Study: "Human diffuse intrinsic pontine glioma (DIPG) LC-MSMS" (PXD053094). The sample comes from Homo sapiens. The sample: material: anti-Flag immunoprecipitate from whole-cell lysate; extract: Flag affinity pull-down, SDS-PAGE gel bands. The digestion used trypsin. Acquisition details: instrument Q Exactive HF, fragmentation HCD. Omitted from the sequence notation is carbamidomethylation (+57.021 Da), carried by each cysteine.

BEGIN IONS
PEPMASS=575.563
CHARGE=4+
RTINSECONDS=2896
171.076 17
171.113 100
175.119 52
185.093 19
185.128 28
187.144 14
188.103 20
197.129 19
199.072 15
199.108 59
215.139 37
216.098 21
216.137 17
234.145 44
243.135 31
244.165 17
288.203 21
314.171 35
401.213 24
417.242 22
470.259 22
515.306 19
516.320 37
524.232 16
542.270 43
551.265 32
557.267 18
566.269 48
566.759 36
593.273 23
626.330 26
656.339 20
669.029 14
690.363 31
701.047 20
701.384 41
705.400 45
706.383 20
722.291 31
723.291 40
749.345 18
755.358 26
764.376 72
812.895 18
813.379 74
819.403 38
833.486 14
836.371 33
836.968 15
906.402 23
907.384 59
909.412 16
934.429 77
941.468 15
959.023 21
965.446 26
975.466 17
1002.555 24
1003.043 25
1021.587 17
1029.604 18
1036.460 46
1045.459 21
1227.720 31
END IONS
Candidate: PTPSSSATQSKPTPVKPNYALK
Probability correct: 80%
Interpreted peaks: 171.113 a2; 199.108 b2; 417.242 y7++; 515.306 y9++; 557.267 b6; 701.047 y20+++; 701.384 y20+++ isotope; 705.400 y6; 833.486 y7; 959.023 y18++; 1002.555 y19++; 1029.604 y9; 1227.720 y11